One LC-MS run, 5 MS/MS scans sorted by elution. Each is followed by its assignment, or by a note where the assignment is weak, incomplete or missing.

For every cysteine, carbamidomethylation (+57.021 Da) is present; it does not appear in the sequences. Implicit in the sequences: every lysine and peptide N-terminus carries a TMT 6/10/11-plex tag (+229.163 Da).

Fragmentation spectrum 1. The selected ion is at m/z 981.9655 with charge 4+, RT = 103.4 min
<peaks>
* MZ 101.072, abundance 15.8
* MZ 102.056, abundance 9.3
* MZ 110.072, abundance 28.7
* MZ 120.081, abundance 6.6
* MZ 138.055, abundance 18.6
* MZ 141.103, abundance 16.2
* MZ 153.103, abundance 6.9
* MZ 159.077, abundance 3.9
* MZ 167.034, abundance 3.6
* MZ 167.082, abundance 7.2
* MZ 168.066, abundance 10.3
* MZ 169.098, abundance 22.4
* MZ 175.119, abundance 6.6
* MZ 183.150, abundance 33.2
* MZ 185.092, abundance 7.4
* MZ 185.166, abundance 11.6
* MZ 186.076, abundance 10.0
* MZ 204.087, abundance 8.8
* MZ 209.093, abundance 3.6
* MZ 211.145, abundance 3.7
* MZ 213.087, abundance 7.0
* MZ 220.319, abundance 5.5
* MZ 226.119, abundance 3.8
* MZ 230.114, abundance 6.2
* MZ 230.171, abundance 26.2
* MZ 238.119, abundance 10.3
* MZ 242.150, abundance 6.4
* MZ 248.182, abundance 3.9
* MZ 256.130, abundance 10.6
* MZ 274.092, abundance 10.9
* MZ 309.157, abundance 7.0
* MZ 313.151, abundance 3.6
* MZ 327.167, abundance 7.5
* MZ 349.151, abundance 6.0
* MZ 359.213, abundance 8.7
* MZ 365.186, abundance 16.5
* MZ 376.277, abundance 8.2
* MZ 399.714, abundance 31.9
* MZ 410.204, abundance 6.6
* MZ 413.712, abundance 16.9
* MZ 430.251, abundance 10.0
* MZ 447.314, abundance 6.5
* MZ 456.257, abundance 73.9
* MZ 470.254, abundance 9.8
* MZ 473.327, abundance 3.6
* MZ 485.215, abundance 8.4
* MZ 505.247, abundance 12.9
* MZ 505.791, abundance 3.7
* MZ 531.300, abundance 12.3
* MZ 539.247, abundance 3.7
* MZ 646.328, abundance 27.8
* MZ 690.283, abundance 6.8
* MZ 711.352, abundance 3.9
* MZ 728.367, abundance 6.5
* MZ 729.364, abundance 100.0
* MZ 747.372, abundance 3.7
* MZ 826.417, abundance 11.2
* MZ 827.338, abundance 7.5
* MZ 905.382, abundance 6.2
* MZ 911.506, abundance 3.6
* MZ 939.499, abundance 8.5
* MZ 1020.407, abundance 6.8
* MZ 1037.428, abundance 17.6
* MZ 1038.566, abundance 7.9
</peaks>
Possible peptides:
- EATDT[+79.9663]PIVIQPASATETTQLTADSHPSYHTDGFN (prob. 90%)
Elemental formula: C163[13C]4H256N42[15N]O64P
Share of listed intensity explained: 44%
Cleavages seen: 7 of 33
Fragment matches:
<peaks>
* MZ 101.072, abundance 15.8, id imm(Q)
* MZ 102.056, abundance 9.3, id imm(E)
* MZ 110.072, abundance 28.7, id imm(H)
* MZ 120.081, abundance 6.6, id imm(F)
* MZ 138.055, abundance 18.6, id ?
* MZ 141.103, abundance 16.2, id ?
* MZ 153.103, abundance 6.9, id ?
* MZ 159.077, abundance 3.9, id ?
* MZ 167.034, abundance 3.6, id ?
* MZ 167.082, abundance 7.2, id ?
* MZ 168.066, abundance 10.3, id ?
* MZ 169.098, abundance 22.4, id ?
* MZ 175.119, abundance 6.6, id ?
* MZ 183.150, abundance 33.2, id ?
* MZ 185.092, abundance 7.4, id ?
* MZ 185.166, abundance 11.6, id ?
* MZ 186.076, abundance 10.0, id ?
* MZ 204.087, abundance 8.8, id ?
* MZ 209.093, abundance 3.6, id ?
* MZ 211.145, abundance 3.7, id ?
* MZ 213.087, abundance 7.0, id ?
* MZ 220.319, abundance 5.5, id ?
* MZ 226.119, abundance 3.8, id ?
* MZ 230.114, abundance 6.2, id internal-ASA
* MZ 230.171, abundance 26.2, id intact tag
* MZ 238.119, abundance 10.3, id internal-PAS-H2O
* MZ 242.150, abundance 6.4, id ?
* MZ 248.182, abundance 3.9, id ?
* MZ 256.130, abundance 10.6, id internal-PAS
* MZ 274.092, abundance 10.9, id ?
* MZ 309.157, abundance 7.0, id ?
* MZ 313.151, abundance 3.6, id ?
* MZ 327.167, abundance 7.5, id internal-PASA
* MZ 349.151, abundance 6.0, id ?
* MZ 359.213, abundance 8.7, id b1
* MZ 365.186, abundance 16.5, id ?
* MZ 376.277, abundance 8.2, id ?
* MZ 399.714, abundance 31.9, id ?
* MZ 410.204, abundance 6.6, id ?
* MZ 413.712, abundance 16.9, id ?
* MZ 430.251, abundance 10.0, id b2
* MZ 447.314, abundance 6.5, id ?
* MZ 456.257, abundance 73.9, id ?
* MZ 470.254, abundance 9.8, id ?
* MZ 473.327, abundance 3.6, id ?
* MZ 485.215, abundance 8.4, id internal-HPSY
* MZ 505.247, abundance 12.9, id ?
* MZ 505.791, abundance 3.7, id ?
* MZ 531.300, abundance 12.3, id b3
* MZ 539.247, abundance 3.7, id ?
* MZ 646.328, abundance 27.8, id b4
* MZ 690.283, abundance 6.8, id y6
* MZ 711.352, abundance 3.9, id ?
* MZ 728.367, abundance 6.5, id ?
* MZ 729.364, abundance 100.0, id b5-H3PO4
* MZ 747.372, abundance 3.7, id ?
* MZ 826.417, abundance 11.2, id b6-H3PO4
* MZ 827.338, abundance 7.5, id b5
* MZ 905.382, abundance 6.2, id ?
* MZ 911.506, abundance 3.6, id ?
* MZ 939.499, abundance 8.5, id b7-H3PO4
* MZ 1020.407, abundance 6.8, id y9-NH3
* MZ 1037.428, abundance 17.6, id y9
* MZ 1038.566, abundance 7.9, id b8-H3PO4
</peaks>

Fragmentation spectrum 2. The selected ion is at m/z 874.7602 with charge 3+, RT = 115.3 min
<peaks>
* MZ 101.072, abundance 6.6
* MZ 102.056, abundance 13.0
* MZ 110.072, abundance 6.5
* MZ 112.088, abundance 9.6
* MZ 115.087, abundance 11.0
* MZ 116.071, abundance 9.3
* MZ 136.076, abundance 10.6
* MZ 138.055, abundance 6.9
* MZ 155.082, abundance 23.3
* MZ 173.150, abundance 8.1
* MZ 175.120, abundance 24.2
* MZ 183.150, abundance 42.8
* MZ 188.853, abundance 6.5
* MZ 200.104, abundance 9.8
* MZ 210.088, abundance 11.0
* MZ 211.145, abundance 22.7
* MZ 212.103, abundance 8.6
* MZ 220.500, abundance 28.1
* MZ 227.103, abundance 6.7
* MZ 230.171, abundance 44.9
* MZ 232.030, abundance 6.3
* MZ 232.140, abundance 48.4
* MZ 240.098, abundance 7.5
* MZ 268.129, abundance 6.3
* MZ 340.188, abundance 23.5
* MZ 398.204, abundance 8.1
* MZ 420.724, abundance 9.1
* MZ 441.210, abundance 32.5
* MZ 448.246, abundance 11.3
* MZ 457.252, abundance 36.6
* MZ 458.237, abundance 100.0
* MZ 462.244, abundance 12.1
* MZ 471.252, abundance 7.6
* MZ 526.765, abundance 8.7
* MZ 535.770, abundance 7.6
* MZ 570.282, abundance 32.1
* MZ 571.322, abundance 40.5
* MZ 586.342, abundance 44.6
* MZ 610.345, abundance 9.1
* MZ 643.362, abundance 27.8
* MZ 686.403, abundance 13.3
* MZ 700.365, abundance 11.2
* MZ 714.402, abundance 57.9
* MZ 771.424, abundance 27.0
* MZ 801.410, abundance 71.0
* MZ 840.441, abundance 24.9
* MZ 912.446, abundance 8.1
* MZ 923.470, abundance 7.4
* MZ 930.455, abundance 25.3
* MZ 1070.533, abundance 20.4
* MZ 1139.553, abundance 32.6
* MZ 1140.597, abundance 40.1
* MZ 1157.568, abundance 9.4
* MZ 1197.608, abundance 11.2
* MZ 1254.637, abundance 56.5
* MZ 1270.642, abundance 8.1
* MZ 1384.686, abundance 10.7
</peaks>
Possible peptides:
- LGADGAGS[+79.9663]TESLGGPLETELPEGR (prob. 85%)
- LGADGAGST[+79.9663]ESLGGPLETELPEGR (prob. 10%)
Elemental formula: C104[13C]4H178N28[15N]O44P
Share of listed intensity explained: 77%
Cleavages seen: 14 of 23
Fragment matches, assuming the first:
<peaks>
* MZ 101.072, abundance 6.6, id ?
* MZ 102.056, abundance 13.0, id imm(E)
* MZ 110.072, abundance 6.5, id ?
* MZ 112.088, abundance 9.6, id imm(R-NH3)
* MZ 115.087, abundance 11.0, id ?
* MZ 116.071, abundance 9.3, id ?
* MZ 136.076, abundance 10.6, id ?
* MZ 138.055, abundance 6.9, id ?
* MZ 155.082, abundance 23.3, id internal-GP
* MZ 173.150, abundance 8.1, id ?
* MZ 175.120, abundance 24.2, id y1
* MZ 183.150, abundance 42.8, id internal-PL-CO
* MZ 188.853, abundance 6.5, id ?
* MZ 200.104, abundance 9.8, id ?
* MZ 210.088, abundance 11.0, id ?
* MZ 211.145, abundance 22.7, id internal-PL
* MZ 212.103, abundance 8.6, id internal-GGP
* MZ 220.500, abundance 28.1, id ?
* MZ 227.103, abundance 6.7, id internal-PE
* MZ 230.171, abundance 44.9, id intact tag
* MZ 232.030, abundance 6.3, id ?
* MZ 232.140, abundance 48.4, id y2
* MZ 240.098, abundance 7.5, id ?
* MZ 268.129, abundance 6.3, id ?
* MZ 340.188, abundance 23.5, id internal-PLE
* MZ 398.204, abundance 8.1, id ?
* MZ 420.724, abundance 9.1, id ?
* MZ 441.210, abundance 32.5, id y4-NH3
* MZ 448.246, abundance 11.3, id ?
* MZ 457.252, abundance 36.6, id ?
* MZ 458.237, abundance 100.0, id y4
* MZ 462.244, abundance 12.1, id ?
* MZ 471.252, abundance 7.6, id ?
* MZ 526.765, abundance 8.7, id ?
* MZ 535.770, abundance 7.6, id ?
* MZ 570.282, abundance 32.1, id internal-PLETE
* MZ 571.322, abundance 40.5, id y5
* MZ 586.342, abundance 44.6, id b4
* MZ 610.345, abundance 9.1, id ?
* MZ 643.362, abundance 27.8, id b5
* MZ 686.403, abundance 13.3, id a6
* MZ 700.365, abundance 11.2, id y6
* MZ 714.402, abundance 57.9, id b6
* MZ 771.424, abundance 27.0, id b7
* MZ 801.410, abundance 71.0, id y7
* MZ 840.441, abundance 24.9, id b8-H3PO4
* MZ 912.446, abundance 8.1, id y8-H2O
* MZ 923.470, abundance 7.4, id ?
* MZ 930.455, abundance 25.3, id y8
* MZ 1070.533, abundance 20.4, id b10-H3PO4
* MZ 1139.553, abundance 32.6, id ?
* MZ 1140.597, abundance 40.1, id y10
* MZ 1157.568, abundance 9.4, id b11-H3PO4
* MZ 1197.608, abundance 11.2, id y11
* MZ 1254.637, abundance 56.5, id y12
* MZ 1270.642, abundance 8.1, id b12-H3PO4
* MZ 1384.686, abundance 10.7, id b14-H3PO4
</peaks>

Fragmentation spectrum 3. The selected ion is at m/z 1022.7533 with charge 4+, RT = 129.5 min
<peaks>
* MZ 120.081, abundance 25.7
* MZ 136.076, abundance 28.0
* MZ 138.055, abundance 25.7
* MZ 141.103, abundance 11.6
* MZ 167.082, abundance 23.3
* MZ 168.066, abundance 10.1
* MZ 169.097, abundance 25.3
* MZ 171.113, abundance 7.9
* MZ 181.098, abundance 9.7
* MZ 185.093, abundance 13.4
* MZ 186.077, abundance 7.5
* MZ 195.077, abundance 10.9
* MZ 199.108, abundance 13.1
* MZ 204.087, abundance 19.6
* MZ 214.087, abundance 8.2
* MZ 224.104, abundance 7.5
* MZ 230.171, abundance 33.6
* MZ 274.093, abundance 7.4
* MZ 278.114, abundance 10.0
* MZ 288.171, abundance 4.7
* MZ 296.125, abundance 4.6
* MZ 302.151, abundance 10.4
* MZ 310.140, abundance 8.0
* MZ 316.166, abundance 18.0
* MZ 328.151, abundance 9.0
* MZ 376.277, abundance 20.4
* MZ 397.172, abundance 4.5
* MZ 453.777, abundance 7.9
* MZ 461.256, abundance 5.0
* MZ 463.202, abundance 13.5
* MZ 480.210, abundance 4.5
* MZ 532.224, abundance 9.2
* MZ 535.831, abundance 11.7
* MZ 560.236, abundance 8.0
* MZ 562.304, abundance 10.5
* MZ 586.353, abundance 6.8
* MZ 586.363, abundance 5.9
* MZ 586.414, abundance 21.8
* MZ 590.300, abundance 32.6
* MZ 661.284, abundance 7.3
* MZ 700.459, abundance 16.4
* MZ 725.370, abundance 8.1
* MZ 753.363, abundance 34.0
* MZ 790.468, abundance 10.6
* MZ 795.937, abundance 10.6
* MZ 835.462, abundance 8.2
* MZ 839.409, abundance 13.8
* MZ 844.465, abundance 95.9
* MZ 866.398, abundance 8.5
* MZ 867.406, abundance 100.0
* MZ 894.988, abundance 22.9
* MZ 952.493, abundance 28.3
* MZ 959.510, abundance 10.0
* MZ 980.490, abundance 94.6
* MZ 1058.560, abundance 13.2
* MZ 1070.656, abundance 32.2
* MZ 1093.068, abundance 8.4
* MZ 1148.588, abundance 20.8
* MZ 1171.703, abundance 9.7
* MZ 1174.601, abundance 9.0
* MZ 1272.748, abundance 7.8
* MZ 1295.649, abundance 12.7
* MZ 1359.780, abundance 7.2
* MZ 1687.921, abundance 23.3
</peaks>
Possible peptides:
- SGSEYNLPAFM[+15.9949]SLYS[+79.9663]PTETPSGSSTTPSSGRPLK (prob. 95%)
Elemental formula: C169[13C]8H278N41[15N]2O63PS
Share of listed intensity explained: 82%
Cleavages seen: 18 of 33
Fragment matches:
<peaks>
* MZ 120.081, abundance 25.7, id imm(F)
* MZ 136.076, abundance 28.0, id imm(Y)
* MZ 138.055, abundance 25.7, id ?
* MZ 141.103, abundance 11.6, id internal-PA-CO
* MZ 167.082, abundance 23.3, id internal-PS-H2O
* MZ 168.066, abundance 10.1, id ?
* MZ 169.097, abundance 25.3, id internal-PA
* MZ 171.113, abundance 7.9, id internal-PT-CO
* MZ 181.098, abundance 9.7, id internal-PT-H2O
* MZ 185.093, abundance 13.4, id internal-PS
* MZ 186.077, abundance 7.5, id ?
* MZ 195.077, abundance 10.9, id ?
* MZ 199.108, abundance 13.1, id internal-PT
* MZ 204.087, abundance 19.6, id ?
* MZ 214.087, abundance 8.2, id ?
* MZ 224.104, abundance 7.5, id ?
* MZ 230.171, abundance 33.6, id intact tag
* MZ 274.093, abundance 7.4, id ?
* MZ 278.114, abundance 10.0, id internal-YN
* MZ 288.171, abundance 4.7, id ?
* MZ 296.125, abundance 4.6, id ?
* MZ 302.151, abundance 10.4, id ?
* MZ 310.140, abundance 8.0, id internal-PTE-H2O
* MZ 316.166, abundance 18.0, id internal-PAF
* MZ 328.151, abundance 9.0, id internal-PTE
* MZ 376.277, abundance 20.4, id y1
* MZ 397.172, abundance 4.5, id ?
* MZ 453.777, abundance 7.9, id ?
* MZ 461.256, abundance 5.0, id b3
* MZ 463.202, abundance 13.5, id internal-PAFM[+15.9949]
* MZ 480.210, abundance 4.5, id ?
* MZ 532.224, abundance 9.2, id ?
* MZ 535.831, abundance 11.7, id y8^2
* MZ 560.236, abundance 8.0, id ?
* MZ 562.304, abundance 10.5, id a4
* MZ 586.353, abundance 6.8, id y9^2
* MZ 586.363, abundance 5.9, id ?
* MZ 586.414, abundance 21.8, id y3
* MZ 590.300, abundance 32.6, id b4
* MZ 661.284, abundance 7.3, id ?
* MZ 700.459, abundance 16.4, id ?
* MZ 725.370, abundance 8.1, id a5
* MZ 753.363, abundance 34.0, id b5
* MZ 790.468, abundance 10.6, id ?
* MZ 795.937, abundance 10.6, id y14^2
* MZ 835.462, abundance 8.2, id y15-H2O^2
* MZ 839.409, abundance 13.8, id a6
* MZ 844.465, abundance 95.9, id y15^2
* MZ 866.398, abundance 8.5, id ?
* MZ 867.406, abundance 100.0, id b6
* MZ 894.988, abundance 22.9, id y16^2
* MZ 952.493, abundance 28.3, id a7
* MZ 959.510, abundance 10.0, id y17^2
* MZ 980.490, abundance 94.6, id b7
* MZ 1058.560, abundance 13.2, id y19^2
* MZ 1070.656, abundance 32.2, id y8
* MZ 1093.068, abundance 8.4, id y20-H3PO4^2
* MZ 1148.588, abundance 20.8, id b9
* MZ 1171.703, abundance 9.7, id y9
* MZ 1174.601, abundance 9.0, id y21-H3PO4^2
* MZ 1272.748, abundance 7.8, id y10
* MZ 1295.649, abundance 12.7, id b10
* MZ 1359.780, abundance 7.2, id y11
* MZ 1687.921, abundance 23.3, id y15
</peaks>

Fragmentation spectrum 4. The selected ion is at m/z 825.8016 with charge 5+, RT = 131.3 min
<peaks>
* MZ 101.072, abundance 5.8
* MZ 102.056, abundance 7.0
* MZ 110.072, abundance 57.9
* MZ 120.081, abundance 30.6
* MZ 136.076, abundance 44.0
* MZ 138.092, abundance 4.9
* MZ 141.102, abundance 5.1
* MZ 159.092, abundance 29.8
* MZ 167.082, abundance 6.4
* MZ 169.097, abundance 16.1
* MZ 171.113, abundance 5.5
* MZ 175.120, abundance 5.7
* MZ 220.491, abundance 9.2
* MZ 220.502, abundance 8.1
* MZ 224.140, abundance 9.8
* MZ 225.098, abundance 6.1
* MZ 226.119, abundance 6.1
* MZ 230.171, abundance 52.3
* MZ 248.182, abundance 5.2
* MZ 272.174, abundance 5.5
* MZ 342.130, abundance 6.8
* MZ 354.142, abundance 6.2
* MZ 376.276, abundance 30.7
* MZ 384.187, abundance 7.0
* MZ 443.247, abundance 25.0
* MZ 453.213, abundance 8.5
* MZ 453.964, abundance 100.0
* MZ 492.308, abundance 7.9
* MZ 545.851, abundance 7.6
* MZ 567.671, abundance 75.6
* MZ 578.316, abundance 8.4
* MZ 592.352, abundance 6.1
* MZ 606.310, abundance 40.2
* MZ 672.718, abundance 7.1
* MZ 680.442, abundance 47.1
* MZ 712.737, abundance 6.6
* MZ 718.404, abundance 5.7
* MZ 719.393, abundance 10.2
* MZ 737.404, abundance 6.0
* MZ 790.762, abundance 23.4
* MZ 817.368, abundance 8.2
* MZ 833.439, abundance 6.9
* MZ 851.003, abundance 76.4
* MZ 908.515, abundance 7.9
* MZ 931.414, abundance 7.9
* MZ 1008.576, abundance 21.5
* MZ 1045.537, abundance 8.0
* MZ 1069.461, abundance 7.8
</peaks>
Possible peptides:
- SGS[+79.9663]YLNS[+79.9663]SINSAWSEHSLDPEDIRDELKK (prob. 20%)
- SGS[+79.9663]YLNSS[+79.9663]INSAWSEHSLDPEDIRDELKK (prob. 20%)
- SGS[+79.9663]YLNSSINS[+79.9663]AWSEHSLDPEDIRDELKK (prob. 15%)
- SGS[+79.9663]YLNSSINSAWS[+79.9663]EHSLDPEDIRDELKK (prob. 15%)
Fragment matches, assuming the first:
<peaks>
* MZ 101.072, abundance 5.8, id ?
* MZ 102.056, abundance 7.0, id imm(E)
* MZ 110.072, abundance 57.9, id imm(H)
* MZ 120.081, abundance 30.6, id ?
* MZ 136.076, abundance 44.0, id imm(Y)
* MZ 138.092, abundance 4.9, id ?
* MZ 141.102, abundance 5.1, id ?
* MZ 159.092, abundance 29.8, id imm(W)
* MZ 167.082, abundance 6.4, id ?
* MZ 169.097, abundance 16.1, id ?
* MZ 171.113, abundance 5.5, id ?
* MZ 175.120, abundance 5.7, id ?
* MZ 220.491, abundance 9.2, id ?
* MZ 220.502, abundance 8.1, id ?
* MZ 224.140, abundance 9.8, id ?
* MZ 225.098, abundance 6.1, id internal-HS
* MZ 226.119, abundance 6.1, id ?
* MZ 230.171, abundance 52.3, id intact tag
* MZ 248.182, abundance 5.2, id ?
* MZ 272.174, abundance 5.5, id ?
* MZ 342.130, abundance 6.8, id internal-DPE
* MZ 354.142, abundance 6.2, id internal-SEH
* MZ 376.276, abundance 30.7, id y1
* MZ 384.187, abundance 7.0, id ?
* MZ 443.247, abundance 25.0, id b3-H3PO4
* MZ 453.213, abundance 8.5, id internal-HSLD
* MZ 453.964, abundance 100.0, id y7^3
* MZ 492.308, abundance 7.9, id y8^3
* MZ 545.851, abundance 7.6, id y5^2
* MZ 567.671, abundance 75.6, id y10^3
* MZ 578.316, abundance 8.4, id ?
* MZ 592.352, abundance 6.1, id ?
* MZ 606.310, abundance 40.2, id b4-H3PO4
* MZ 672.718, abundance 7.1, id y13^3
* MZ 680.442, abundance 47.1, id y7^2
* MZ 712.737, abundance 6.6, id ?
* MZ 718.404, abundance 5.7, id y14^3
* MZ 719.393, abundance 10.2, id b5-H3PO4
* MZ 737.404, abundance 6.0, id ?
* MZ 790.762, abundance 23.4, id ?
* MZ 817.368, abundance 8.2, id b5
* MZ 833.439, abundance 6.9, id b6-H3PO4
* MZ 851.003, abundance 76.4, id y10^2
* MZ 908.515, abundance 7.9, id y11^2
* MZ 931.414, abundance 7.9, id b6
* MZ 1008.576, abundance 21.5, id y13^2
* MZ 1045.537, abundance 8.0, id ?
* MZ 1069.461, abundance 7.8, id ?
</peaks>

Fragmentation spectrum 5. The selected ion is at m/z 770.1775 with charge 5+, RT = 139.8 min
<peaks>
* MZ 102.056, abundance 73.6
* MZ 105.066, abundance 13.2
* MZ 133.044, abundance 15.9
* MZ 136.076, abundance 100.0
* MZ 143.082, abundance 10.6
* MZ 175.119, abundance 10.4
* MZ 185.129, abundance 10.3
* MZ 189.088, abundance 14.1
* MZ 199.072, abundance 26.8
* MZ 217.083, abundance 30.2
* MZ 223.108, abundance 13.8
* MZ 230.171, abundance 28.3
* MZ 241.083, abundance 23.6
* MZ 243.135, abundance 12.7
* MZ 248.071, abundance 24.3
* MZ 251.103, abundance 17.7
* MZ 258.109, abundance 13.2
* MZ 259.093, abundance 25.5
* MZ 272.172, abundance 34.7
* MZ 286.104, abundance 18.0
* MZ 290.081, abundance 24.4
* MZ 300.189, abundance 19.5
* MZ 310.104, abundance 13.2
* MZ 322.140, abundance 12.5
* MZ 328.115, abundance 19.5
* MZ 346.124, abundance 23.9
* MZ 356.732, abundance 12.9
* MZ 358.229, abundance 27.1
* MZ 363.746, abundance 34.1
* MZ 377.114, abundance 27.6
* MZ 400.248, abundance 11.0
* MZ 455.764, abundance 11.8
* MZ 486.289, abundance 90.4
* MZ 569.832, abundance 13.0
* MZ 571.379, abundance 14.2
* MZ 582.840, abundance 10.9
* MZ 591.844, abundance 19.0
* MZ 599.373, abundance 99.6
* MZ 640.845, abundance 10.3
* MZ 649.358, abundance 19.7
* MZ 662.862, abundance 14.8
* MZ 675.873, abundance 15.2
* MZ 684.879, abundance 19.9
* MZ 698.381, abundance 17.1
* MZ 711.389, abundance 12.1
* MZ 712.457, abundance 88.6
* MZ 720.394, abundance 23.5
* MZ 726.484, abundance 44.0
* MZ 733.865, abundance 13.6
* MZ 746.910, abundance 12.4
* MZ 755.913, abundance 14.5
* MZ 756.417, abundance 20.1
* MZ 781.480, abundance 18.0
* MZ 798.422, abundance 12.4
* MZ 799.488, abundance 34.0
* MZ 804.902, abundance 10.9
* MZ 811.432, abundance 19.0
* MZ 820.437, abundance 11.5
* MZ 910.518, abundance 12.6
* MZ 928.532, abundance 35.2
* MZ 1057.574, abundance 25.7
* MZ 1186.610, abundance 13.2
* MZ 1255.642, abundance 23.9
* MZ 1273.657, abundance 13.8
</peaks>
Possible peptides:
- QQLLSEEESYALSCEIEAAADANTTS[+79.9663]PKPR (prob. 80%)
- QQLLSEEESYALSCEIEAAADANTT[+79.9663]SPKPR (prob. 10%)
- QQLLSEEESYALSCEIEAAADANT[+79.9663]TSPKPR (prob. 10%)
Fragment matches, assuming the first:
<peaks>
* MZ 102.056, abundance 73.6, id imm(E)
* MZ 105.066, abundance 13.2, id ?
* MZ 133.044, abundance 15.9, id imm(C(cam))
* MZ 136.076, abundance 100.0, id imm(Y)
* MZ 143.082, abundance 10.6, id internal-AA
* MZ 175.119, abundance 10.4, id y1
* MZ 185.129, abundance 10.3, id internal-AL
* MZ 189.088, abundance 14.1, id internal-SE-CO
* MZ 199.072, abundance 26.8, id internal-SE-H2O
* MZ 217.083, abundance 30.2, id internal-SE
* MZ 223.108, abundance 13.8, id internal-SY-CO
* MZ 230.171, abundance 28.3, id intact tag
* MZ 241.083, abundance 23.6, id internal-EE-H2O
* MZ 243.135, abundance 12.7, id internal-EI
* MZ 248.071, abundance 24.3, id internal-SC
* MZ 251.103, abundance 17.7, id internal-SY
* MZ 258.109, abundance 13.2, id internal-AAD
* MZ 259.093, abundance 25.5, id internal-EE
* MZ 272.172, abundance 34.7, id y2
* MZ 286.104, abundance 18.0, id ?
* MZ 290.081, abundance 24.4, id internal-CE
* MZ 300.189, abundance 19.5, id ?
* MZ 310.104, abundance 13.2, id ?
* MZ 322.140, abundance 12.5, id internal-SYA
* MZ 328.115, abundance 19.5, id internal-SEE-H2O
* MZ 346.124, abundance 23.9, id internal-SEE
* MZ 356.732, abundance 12.9, id ?
* MZ 358.229, abundance 27.1, id b1
* MZ 363.746, abundance 34.1, id y4^2
* MZ 377.114, abundance 27.6, id internal-SCE
* MZ 400.248, abundance 11.0, id ?
* MZ 455.764, abundance 11.8, id ?
* MZ 486.289, abundance 90.4, id b2
* MZ 569.832, abundance 13.0, id ?
* MZ 571.379, abundance 14.2, id a3
* MZ 582.840, abundance 10.9, id ?
* MZ 591.844, abundance 19.0, id y9-H3PO4^2
* MZ 599.373, abundance 99.6, id b3
* MZ 640.845, abundance 10.3, id ?
* MZ 649.358, abundance 19.7, id y10-H3PO4^2
* MZ 662.862, abundance 14.8, id ?
* MZ 675.873, abundance 15.2, id ?
* MZ 684.879, abundance 19.9, id y11-H3PO4^2
* MZ 698.381, abundance 17.1, id ?
* MZ 711.389, abundance 12.1, id ?
* MZ 712.457, abundance 88.6, id b4
* MZ 720.394, abundance 23.5, id y12-H3PO4^2
* MZ 726.484, abundance 44.0, id y4
* MZ 733.865, abundance 13.6, id y11^2
* MZ 746.910, abundance 12.4, id ?
* MZ 755.913, abundance 14.5, id y13-H3PO4^2
* MZ 756.417, abundance 20.1, id y13-H3PO4^2 13C
* MZ 781.480, abundance 18.0, id b5-H2O
* MZ 798.422, abundance 12.4, id ?
* MZ 799.488, abundance 34.0, id b5
* MZ 804.902, abundance 10.9, id y13^2
* MZ 811.432, abundance 19.0, id ?
* MZ 820.437, abundance 11.5, id y14-H3PO4^2
* MZ 910.518, abundance 12.6, id b6-H2O
* MZ 928.532, abundance 35.2, id b6
* MZ 1057.574, abundance 25.7, id b7
* MZ 1186.610, abundance 13.2, id b8
* MZ 1255.642, abundance 23.9, id b9-H2O
* MZ 1273.657, abundance 13.8, id b9
</peaks>

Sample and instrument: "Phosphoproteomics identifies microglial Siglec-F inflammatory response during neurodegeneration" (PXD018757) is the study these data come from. The sample was prepared from Mus musculus. Sample conditions: method: TMT labelled, phosphopeptide enrichment, LC-MS/MS. Protease for the digest: trypsin. The experiment used HCD for fragmentation.